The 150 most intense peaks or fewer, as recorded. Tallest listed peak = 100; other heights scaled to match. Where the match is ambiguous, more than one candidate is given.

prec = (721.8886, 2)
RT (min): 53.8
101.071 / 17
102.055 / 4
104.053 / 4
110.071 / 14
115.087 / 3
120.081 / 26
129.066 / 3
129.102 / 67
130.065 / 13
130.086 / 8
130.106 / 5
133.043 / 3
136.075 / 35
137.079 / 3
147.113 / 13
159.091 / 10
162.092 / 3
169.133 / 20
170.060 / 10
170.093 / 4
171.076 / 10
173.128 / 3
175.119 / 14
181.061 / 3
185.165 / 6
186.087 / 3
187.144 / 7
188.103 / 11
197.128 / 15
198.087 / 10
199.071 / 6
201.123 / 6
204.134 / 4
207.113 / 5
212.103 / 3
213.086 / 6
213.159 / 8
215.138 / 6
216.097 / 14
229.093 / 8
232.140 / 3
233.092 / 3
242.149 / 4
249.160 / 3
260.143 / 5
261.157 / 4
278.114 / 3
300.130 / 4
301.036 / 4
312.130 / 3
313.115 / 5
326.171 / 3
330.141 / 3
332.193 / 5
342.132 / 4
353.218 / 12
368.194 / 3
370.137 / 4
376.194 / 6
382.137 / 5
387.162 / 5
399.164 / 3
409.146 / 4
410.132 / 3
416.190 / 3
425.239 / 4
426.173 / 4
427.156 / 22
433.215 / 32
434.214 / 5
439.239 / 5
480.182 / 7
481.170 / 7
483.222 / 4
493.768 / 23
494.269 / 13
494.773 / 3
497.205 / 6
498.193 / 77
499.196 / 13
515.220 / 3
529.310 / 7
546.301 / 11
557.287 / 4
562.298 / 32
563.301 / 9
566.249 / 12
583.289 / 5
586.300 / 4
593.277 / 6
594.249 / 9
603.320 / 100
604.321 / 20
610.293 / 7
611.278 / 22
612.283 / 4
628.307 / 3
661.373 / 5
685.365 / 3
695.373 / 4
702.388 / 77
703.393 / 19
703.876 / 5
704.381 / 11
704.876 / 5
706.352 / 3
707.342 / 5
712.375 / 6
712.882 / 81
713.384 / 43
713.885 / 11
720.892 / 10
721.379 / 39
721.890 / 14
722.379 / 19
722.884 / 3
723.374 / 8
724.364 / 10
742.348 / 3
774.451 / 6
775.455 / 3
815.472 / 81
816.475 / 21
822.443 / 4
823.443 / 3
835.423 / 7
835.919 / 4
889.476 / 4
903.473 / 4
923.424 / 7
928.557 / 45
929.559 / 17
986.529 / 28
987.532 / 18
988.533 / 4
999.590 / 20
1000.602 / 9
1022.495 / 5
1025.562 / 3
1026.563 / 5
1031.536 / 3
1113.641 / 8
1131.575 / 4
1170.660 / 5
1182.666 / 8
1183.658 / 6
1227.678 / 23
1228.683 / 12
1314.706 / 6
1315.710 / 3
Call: QSGGNALLVGLGGSGR
Confidence: very high, 99%
Could also be: none close
Chemical formula: C59H103N21O21
Source protein: Dynein axonemal heavy chain 12 (DNAH12, Q6ZR08)
Species: Homo sapiens
Annotated peaks:
603.320  y7
815.472  y9
712.882  precursor-18^2
498.193  b6-17
702.388  y8
928.557  y10
713.384  precursor-18^2 13C
433.215  y5
1227.678  y14
611.278  b7-17
427.156  b5-17
816.475  y9 13C
604.321  y7 13C
999.590  y11
703.393  y8 13C
929.559  y10 13C
101.071  a1
216.097  b2
721.890  precursor^2
175.119  y1
499.196  b6-17 13C
1228.683  y14 13C
188.103  a2
713.885  precursor-18^2 13C2
546.301  y6
198.087  b2-18
724.364  b8-17
1000.602  y11 13C
213.159  internal-LV
229.093  internal-GGN
1113.641  y12
610.293  b7-18
185.165  internal-LV-28
497.205  b6-18
1314.706  y15
199.071  b2-17
376.194  y4
1170.660  y13
434.214  y5 13C
313.115  b4-17
426.173  b5-18
612.283  b7-17 13C
300.130  internal-GGNA
822.443  b9-18
312.130  b4-18
416.190  y5-17
1315.710  y15 13C
628.307  b7
186.087  internal-NA
232.140  y2
330.141  b4
515.220  b6
823.443  b9-18 13C
685.365  y8-17

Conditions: The biological source of the sample is Homo sapiens. Conditions of this sample: material: ejaculated spermatozoa. Cleavage enzyme: trypsin. The peptide ions were fragmented by HCD.